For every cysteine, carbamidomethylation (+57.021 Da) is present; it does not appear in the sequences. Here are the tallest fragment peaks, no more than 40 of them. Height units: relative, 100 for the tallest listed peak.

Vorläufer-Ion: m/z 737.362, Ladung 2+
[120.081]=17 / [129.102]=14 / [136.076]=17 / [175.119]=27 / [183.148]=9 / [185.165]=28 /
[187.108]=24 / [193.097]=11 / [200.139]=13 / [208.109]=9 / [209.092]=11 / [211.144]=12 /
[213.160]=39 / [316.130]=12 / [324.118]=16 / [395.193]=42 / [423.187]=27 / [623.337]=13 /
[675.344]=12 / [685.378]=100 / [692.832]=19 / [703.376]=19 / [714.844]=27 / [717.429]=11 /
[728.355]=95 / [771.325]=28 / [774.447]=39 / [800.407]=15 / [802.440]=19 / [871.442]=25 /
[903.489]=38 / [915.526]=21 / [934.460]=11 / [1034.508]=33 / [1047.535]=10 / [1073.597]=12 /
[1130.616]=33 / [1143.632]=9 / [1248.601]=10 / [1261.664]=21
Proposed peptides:
* QPDVYADPWNLR: high
Elemental formula: C67H96N18O20
Monoisotopic mass: 1472.7048 Da
Intensity explained: 44%
Bond coverage: 6 of 11
Peak identities:
136.08 immonium Y
175.12 y1+
208.11 b2-H2O+
209.09 b2-NH3+
324.12 b3-NH3+
423.19 b4-NH3+
685.38 y5+
728.36 parent-H2O++
771.33 b7-H2O+
800.41 y6+
871.44 y7+
1034.51 y8+
1248.60 y10+

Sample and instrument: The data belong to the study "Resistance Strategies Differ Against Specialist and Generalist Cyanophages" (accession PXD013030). Experimental condition: organism: Synechococcus; treatment: cyanophage infection. Enzyme used for proteolysis: trypsin. Mass spectrometer Q Exactive, fragmentation HCD.